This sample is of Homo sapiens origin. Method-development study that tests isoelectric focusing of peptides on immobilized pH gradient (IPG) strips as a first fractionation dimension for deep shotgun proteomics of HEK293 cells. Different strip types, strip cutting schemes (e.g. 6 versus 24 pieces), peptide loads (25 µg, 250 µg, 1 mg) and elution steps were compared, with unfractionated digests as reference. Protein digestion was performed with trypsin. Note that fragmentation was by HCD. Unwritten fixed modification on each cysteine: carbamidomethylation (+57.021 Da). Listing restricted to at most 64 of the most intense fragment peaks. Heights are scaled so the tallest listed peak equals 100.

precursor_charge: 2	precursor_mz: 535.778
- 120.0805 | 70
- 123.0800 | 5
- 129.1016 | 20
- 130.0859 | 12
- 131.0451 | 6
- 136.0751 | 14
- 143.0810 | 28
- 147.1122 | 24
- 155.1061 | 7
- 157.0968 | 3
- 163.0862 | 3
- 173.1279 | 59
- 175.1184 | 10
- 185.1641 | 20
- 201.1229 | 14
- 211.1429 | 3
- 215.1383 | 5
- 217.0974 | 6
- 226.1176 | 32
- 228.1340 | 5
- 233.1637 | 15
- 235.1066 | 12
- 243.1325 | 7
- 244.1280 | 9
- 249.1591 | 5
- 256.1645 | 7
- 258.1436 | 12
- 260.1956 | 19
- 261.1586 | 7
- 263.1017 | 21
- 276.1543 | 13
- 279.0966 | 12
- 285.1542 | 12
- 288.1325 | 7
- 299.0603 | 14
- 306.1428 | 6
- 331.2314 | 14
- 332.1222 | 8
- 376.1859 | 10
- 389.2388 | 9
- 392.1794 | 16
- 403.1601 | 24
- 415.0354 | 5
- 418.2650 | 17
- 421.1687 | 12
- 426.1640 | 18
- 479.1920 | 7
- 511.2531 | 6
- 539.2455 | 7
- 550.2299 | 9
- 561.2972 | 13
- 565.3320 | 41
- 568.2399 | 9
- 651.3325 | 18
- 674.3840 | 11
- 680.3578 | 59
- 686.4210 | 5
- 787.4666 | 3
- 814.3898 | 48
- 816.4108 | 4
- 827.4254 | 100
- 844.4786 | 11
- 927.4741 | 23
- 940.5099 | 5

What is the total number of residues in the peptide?
Number of residues: 9.

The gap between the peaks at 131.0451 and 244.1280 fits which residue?
It works out to 113.0829, which fits leucine or isoleucine (L/I) (residue mass 113.0841).

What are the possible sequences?
(+43.01)-SIFDFSALK
Chance of being right: 99%
Not ruled out: none

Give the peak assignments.
147.1122 [y1]; 260.1956 [y2]; 331.2314 [y3]; 418.2650 [y4]; 565.3320 [y5]; 680.3578 [y6]; 827.4254 [y7]; 940.5099 [y8]; 131.0451 [b1]; 244.1280 [b2]; 129.1016 [y1-H2O]; 130.0859 [y1-NH3]; 201.1229 [y4-NH3++]; 226.1176 [b2-H2O]; 217.0974 [FS-H2O internal]; 233.1637 [IF-CO internal]; 235.1066 [FS internal]; 261.1586 [IF internal]; 263.1017 [FD internal]; 288.1325 [FSA-H2O internal]; 306.1428 [FSA internal]; 376.1859 [IFD internal]; 421.1687 [DFSA internal]; 120.0805 [imm F]

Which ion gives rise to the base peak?
The signal at m/z 827.4254 is annotated y7: the last 7 residues (FDFSALK), charge 1+.